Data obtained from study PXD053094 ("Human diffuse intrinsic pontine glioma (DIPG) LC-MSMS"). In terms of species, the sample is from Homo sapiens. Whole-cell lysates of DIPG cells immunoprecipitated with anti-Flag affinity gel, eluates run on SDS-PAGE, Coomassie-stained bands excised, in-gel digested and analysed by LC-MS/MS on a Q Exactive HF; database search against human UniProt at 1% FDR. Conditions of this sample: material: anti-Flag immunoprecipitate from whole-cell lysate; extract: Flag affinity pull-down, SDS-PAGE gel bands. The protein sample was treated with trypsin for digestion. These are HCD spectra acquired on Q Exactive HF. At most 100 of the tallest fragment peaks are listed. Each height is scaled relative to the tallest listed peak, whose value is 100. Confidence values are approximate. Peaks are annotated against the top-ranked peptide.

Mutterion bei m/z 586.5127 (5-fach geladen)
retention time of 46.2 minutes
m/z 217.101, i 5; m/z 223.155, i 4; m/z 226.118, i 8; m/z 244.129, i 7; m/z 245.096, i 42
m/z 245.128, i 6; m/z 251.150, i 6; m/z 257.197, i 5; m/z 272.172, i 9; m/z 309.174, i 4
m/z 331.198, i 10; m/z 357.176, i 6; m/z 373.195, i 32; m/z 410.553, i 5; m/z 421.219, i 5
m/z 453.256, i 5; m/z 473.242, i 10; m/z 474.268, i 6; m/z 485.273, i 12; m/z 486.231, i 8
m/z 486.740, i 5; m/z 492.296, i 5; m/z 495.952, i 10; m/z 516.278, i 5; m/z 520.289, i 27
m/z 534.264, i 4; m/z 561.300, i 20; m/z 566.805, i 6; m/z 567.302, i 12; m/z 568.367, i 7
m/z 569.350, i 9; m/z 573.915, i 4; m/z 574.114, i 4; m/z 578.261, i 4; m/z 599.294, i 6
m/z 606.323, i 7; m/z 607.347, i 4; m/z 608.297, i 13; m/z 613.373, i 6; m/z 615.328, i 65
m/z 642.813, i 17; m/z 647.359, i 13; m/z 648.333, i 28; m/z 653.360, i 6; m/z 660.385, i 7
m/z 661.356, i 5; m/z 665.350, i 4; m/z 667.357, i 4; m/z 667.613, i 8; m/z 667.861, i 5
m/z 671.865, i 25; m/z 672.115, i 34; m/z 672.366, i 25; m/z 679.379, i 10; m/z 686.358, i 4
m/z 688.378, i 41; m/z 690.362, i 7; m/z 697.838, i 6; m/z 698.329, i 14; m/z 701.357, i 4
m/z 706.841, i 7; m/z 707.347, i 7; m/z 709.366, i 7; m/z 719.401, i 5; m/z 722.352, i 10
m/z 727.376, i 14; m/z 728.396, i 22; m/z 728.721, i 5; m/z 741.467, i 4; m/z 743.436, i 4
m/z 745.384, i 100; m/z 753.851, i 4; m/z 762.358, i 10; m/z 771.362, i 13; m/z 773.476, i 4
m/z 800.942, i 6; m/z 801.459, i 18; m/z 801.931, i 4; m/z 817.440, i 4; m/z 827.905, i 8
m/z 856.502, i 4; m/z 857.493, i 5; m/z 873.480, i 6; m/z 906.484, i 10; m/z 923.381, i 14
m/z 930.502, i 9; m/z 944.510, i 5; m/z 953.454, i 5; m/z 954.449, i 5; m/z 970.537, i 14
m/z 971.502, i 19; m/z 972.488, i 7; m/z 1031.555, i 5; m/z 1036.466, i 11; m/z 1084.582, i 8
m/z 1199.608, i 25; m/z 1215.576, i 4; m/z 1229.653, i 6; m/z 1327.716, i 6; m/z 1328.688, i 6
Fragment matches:
* 272.17 = y2 +PR
* 474.27 = y4 +TT
* 561.30 = y5 +S
* 648.33 = y6 +S
* 745.38 = y7 +P
* 373.20 = y7²⁺
* 873.48 = y8 +K
* 944.51 = y9 +A
* 1031.56 = y10 +S
* 516.28 = y10²⁺
* 566.81 = y11²⁺ +T
* 1229.65 = y12 +P
* 615.33 = y12²⁺
* 410.55 = y12³⁺
* 679.38 = y13²⁺ +K
* 453.26 = y13³⁺
* 495.95 = y14³⁺ +K
* 800.94 = y15²⁺ +D
* 653.36 = y18³⁺ +PFI
* 245.10 = b2 +PM[Oxidation]
* 486.23 = b9²⁺
* 1215.58 = b11 +PF
* 608.30 = b11²⁺
* 722.35 = b13²⁺ +ID
* 567.30 = b15³⁺ +KK
* 728.72 = b20³⁺
* 727.38 = y7-H2O
* 606.32 = y12-H2O²⁺
* 970.54 = y18-H2O²⁺
* 953.45 = b9-H2O
* 954.45 = b9-NH3
* 599.29 = b11-H2O²⁺
* 217.10 = a2
* 244.13 = DK internal
* 245.13 = PF internal
* 257.20 = KK internal
* 357.18 = PTSA internal
* 473.24 = PFID internal
* 485.27 = PTSAK internal
Likeliest peptide: PM[Oxidation]PSRPSTTPFIDKKPTSAKPSSTTPR
Chance of being right: 98%
Runners-up: -
Modified residues: oxidation on M2
Elemental formula: C127H210N36O41S
Calculated monoisotopic mass: 2927.5175 Da
Matched intensity: 48%
Cleavages seen: 16 of 26
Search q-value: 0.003
Protein: Microtubule-associated protein 4 (MAP4, P27816)
Neutral mass: 2927.527 Da
Peptide ends: one end was not made by the enzyme
Order not fixed by the main ion series: P1-M2, P3-T9, P10-F11, P26-R27